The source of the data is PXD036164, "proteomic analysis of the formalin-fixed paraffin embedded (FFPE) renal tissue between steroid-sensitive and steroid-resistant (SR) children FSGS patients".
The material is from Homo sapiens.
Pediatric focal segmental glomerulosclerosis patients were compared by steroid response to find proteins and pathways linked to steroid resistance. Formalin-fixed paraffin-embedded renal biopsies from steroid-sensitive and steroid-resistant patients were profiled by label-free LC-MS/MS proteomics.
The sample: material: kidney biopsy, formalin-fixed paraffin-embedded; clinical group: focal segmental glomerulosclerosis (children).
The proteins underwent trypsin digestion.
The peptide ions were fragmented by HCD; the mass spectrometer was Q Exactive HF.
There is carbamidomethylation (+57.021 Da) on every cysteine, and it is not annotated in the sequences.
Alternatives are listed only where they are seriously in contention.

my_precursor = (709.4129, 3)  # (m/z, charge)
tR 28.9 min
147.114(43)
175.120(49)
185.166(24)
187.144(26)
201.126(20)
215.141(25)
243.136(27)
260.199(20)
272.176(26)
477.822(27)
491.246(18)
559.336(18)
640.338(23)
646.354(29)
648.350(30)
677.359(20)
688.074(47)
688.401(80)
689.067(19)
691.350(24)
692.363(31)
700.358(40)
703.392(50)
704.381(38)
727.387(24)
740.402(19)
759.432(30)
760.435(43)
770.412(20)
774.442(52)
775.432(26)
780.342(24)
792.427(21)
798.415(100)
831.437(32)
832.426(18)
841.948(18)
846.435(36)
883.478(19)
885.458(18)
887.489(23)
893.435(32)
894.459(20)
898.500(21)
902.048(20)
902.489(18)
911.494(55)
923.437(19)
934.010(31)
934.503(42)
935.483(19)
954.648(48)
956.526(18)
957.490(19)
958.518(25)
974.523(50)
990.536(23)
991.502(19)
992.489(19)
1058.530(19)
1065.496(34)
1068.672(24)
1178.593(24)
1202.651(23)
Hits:
#1 RPISADSAIM(ox)NPASK(me2)VIALK 0.85
Chemical formula: C93H164N26O28S | Calculated mass: 2125.1929 Da | Explained intensity: 38% | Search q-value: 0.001 | Observed mass: 2125.217 Da | Residues the ladder does not order: R1-D6, P12-K15
Peak labels: {"147.114": "y1", "175.120": "b3-H2O 2+", "260.199": "y2", "477.822": "y9 2+", "640.338": "b6", "688.074": "parent-CH4SO 3+", "703.392": "parent-H2O 3+", "727.387": "b7", "770.412": "a8", "792.427": "b15 2+", "798.415": "b8", "841.948": "b16 2+", "894.459": "b9-NH3", "898.500": "b17 2+", "911.494": "b9", "934.010": "b18 2+", "934.503": "b18 2+ iso1", "954.648": "y9", "990.536": "b19 2+", "1058.530": "b10", "1068.672": "y10"}